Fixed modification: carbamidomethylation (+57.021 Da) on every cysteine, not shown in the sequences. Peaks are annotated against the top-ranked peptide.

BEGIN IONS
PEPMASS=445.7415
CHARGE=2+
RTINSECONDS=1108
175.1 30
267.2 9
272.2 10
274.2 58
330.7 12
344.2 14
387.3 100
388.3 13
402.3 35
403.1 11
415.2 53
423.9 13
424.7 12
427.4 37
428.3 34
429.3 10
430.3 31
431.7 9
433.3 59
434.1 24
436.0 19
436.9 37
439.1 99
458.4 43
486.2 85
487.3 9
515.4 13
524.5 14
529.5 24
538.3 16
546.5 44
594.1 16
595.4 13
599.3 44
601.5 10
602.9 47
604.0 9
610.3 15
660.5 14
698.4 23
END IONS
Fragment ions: 175.1: y1 +R | 274.2: y2 +V | 387.3: y3 +L | 458.4: y4 +A | 529.5: y5 +A | 660.5: y6 +M | 330.7: y6 2+ | 433.3: b4 | 344.2: b3-H2O | 698.4: b7-H2O | 436.9: prec-H2O 2+ | 388.3: y3 iso1
Suggested sequence: ETMAALVR - confident, 99%
Modifications: none; Calculated monoisotopic mass: 889.4691 Da; Precursor mass error: -0.8 ppm; Bonds covered: 6 of 7; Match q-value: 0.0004; Order taken from the database: E1-T2

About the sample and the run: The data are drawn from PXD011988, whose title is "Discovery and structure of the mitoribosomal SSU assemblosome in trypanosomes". Species: Trypanosoma brucei brucei TREU927. The protein sample was treated with trypsin for digestion. Instrument | LTQ Orbitrap Elite. Fragment tolerance: 0.5 m/z.